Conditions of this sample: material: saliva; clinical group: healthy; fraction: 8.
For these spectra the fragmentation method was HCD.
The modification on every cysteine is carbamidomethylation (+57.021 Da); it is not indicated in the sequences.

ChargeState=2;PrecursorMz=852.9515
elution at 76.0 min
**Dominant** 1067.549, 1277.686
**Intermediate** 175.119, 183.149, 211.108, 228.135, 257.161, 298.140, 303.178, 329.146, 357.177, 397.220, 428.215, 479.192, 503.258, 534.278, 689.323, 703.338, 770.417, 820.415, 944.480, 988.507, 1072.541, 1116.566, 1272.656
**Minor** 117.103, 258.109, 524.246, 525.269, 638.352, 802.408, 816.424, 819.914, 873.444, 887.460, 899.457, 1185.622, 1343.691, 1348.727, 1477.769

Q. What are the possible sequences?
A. VQEAPIPAEPGALQER (98%)

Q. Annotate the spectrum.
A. y_10 at 1067.55 | y_12 at 1277.69 | b_2 at 228.14 | b_3 at 357.18 | y_7 at 770.42 | y_10²⁺ at 534.28 | b_4 at 428.22 | b_11-NH3 at 1072.54 | QEA internal at 329.15 | y_1 at 175.12 | b_2-NH3 at 211.11 | EAP internal at 298.14 | b_5 at 525.27 | y_14 at 1477.77 | y_13 at 1348.73 | y_8 at 899.46 | b_6 at 638.35 | QE internal at 258.11